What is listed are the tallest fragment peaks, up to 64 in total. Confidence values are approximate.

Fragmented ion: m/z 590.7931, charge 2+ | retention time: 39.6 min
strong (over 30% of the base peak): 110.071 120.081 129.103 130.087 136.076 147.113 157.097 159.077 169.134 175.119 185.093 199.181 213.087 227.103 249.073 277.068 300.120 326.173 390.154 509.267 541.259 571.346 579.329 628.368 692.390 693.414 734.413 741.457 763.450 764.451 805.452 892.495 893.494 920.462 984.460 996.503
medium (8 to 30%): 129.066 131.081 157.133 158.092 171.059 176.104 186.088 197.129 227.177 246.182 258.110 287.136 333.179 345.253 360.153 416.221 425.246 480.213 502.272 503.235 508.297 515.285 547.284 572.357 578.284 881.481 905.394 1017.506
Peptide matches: {"SPDFYPEVVK": "90%"}
Chemical formula: C56H81N11O17
Precursor error: -8.1 ppm
Share of listed intensity explained: 35%
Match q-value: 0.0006
Residues the ladder does not order: P6-E7
Annotated peaks:
147.11 y1
246.18 y2
345.25 y3
571.35 y5
734.41 y6
881.48 y7
996.50 y8
547.28 y9(2+)
185.09 b2
300.12 b3
129.10 y1-18
130.09 y1-17
157.10 a2
326.17 internal PEV
360.15 internal PDF
120.08 imm(F)
136.08 imm(Y)

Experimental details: The proteins had been digested by trypsin. MS2 fragmentation method: HCD.